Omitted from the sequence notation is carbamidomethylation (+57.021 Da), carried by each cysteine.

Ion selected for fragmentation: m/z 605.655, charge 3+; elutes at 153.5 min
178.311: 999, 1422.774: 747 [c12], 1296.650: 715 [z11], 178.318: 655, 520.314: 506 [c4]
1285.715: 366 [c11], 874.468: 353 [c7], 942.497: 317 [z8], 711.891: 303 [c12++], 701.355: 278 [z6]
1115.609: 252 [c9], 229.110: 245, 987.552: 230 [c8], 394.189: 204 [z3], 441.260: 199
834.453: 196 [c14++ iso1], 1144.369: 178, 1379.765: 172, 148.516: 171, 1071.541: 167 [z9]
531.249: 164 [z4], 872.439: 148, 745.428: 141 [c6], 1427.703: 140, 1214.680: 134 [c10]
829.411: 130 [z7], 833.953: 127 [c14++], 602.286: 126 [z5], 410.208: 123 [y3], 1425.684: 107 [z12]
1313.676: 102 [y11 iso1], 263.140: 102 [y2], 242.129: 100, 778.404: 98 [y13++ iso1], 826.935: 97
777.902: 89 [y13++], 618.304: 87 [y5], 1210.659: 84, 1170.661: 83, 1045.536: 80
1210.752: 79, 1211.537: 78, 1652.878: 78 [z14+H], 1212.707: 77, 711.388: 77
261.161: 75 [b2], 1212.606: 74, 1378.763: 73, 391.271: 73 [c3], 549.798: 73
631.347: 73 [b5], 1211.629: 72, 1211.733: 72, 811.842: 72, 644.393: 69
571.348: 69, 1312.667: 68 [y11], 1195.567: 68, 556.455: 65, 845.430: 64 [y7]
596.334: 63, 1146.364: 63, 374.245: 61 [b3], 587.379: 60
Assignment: FLLEQPEIQVAHFPF (99%)
Matched intensity: 59% | Backbone bonds with an ion: 13 of 14 | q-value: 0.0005 | Protein match: Alpha-2-antiplasmin (SERPINF2, P08697) | Protein positions: 278-292 | Taxon: Homo sapiens | Stretches of unproven order: F1-L2

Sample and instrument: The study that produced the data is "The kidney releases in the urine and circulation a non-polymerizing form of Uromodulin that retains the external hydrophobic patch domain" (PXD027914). Sample organism: Homo sapiens. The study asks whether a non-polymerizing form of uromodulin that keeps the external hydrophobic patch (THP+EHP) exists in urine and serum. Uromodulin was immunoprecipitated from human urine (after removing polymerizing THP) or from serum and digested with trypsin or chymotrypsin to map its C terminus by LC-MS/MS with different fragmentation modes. Conditions of this sample: method: Orbitrap Fusion Lumos, chymotrypsin digest, EThcD. Proteins were subjected to digestion with chymotrypsin. Precursors were fragmented using EThcD.